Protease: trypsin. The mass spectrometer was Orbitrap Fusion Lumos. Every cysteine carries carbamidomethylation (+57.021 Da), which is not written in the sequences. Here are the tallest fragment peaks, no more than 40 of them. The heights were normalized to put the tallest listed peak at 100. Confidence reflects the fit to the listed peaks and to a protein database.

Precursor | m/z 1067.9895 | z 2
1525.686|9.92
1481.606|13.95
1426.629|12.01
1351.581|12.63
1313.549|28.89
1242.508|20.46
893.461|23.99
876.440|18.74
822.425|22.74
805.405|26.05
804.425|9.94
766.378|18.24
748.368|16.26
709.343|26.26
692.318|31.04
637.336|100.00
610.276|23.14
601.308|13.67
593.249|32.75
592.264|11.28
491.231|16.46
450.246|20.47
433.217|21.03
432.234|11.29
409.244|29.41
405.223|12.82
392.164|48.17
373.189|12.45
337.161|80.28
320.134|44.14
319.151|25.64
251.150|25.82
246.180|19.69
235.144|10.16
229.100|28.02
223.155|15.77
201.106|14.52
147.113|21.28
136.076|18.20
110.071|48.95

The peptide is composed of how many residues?
18 residues long.

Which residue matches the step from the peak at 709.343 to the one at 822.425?
Gap of 113.082 observed, consistent with residue mass 113.084 for leucine or isoleucine (L/I).

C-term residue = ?
Residue: lysine (K).

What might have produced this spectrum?
QAHLCVLASNCDEPMYVK
Confidence in the match: 99%

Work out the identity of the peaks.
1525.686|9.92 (y13)
1481.606|13.95 (b13-NH3)
1426.629|12.01 (y12)
1351.581|12.63 (b12-H2O)
1313.549|28.89 (y11)
1242.508|20.46 (y10)
893.461|23.99 (b8)
876.440|18.74 (b8-NH3)
822.425|22.74 (b7)
805.405|26.05 (b7-NH3)
804.425|9.94 (unknown)
766.378|18.24 (y6)
748.368|16.26 (y6-H2O)
709.343|26.26 (b6)
692.318|31.04 (b6-NH3)
637.336|100.00 (y5)
610.276|23.14 (b5)
601.308|13.67 (unknown)
593.249|32.75 (b5-NH3)
592.264|11.28 (b5-H2O)
491.231|16.46 (PMYV internal)
450.246|20.47 (b4)
433.217|21.03 (b4-NH3)
432.234|11.29 (b4-H2O)
409.244|29.41 (y3)
405.223|12.82 (unknown)
392.164|48.17 (PMY internal)
373.189|12.45 (LCV internal)
337.161|80.28 (b3)
320.134|44.14 (b3-NH3)
319.151|25.64 (b3-H2O)
251.150|25.82 (HL internal)
246.180|19.69 (y2)
235.144|10.16 (unknown)
229.100|28.02 (PM internal)
223.155|15.77 (HL-CO internal)
201.106|14.52 (PM-CO internal)
147.113|21.28 (y1)
136.076|18.20 (Y immonium)
110.071|48.95 (H immonium)

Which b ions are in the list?
b3, b4, b5, b6, b7 and b8.

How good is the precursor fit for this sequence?
Theory gives m/z 1067.9896; the error is then -0.1 ppm.